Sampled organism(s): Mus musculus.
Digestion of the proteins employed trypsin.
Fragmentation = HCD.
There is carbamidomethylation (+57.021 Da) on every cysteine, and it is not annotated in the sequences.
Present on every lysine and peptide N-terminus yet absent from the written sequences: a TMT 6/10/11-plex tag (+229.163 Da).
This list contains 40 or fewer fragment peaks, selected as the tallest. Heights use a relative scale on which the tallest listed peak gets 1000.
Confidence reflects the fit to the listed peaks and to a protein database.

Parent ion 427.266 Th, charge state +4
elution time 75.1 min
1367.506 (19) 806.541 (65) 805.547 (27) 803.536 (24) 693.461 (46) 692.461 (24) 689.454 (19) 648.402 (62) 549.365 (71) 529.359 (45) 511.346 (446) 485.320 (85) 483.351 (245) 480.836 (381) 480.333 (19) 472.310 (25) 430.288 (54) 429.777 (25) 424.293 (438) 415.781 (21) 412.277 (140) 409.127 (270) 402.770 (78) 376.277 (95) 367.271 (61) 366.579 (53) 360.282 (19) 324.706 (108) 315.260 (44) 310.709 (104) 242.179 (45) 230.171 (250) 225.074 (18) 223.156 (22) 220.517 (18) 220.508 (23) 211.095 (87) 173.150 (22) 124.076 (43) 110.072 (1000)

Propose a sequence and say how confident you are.
- LS[+79.9663]VHINKK (firm)

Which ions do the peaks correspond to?
110.072 (Imm-H), 230.171 (intact tag), 315.260 (a1), 324.706 (b4-H3PO4 2+), 366.579 (y5 3+), 367.271 (y2 2+), 376.277 (y1), 402.770 (prec-H3PO4 4+), 412.277 (b2-H3PO4), 415.781 (y3-NH3 2+), 424.293 (y3 2+), 472.310 (internal-NK), 480.836 (y4 2+), 511.346 (b3-H3PO4), 549.365 (y5 2+), 648.402 (b4-H3PO4)

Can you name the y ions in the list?
y1, y2, y3, y4 and y5.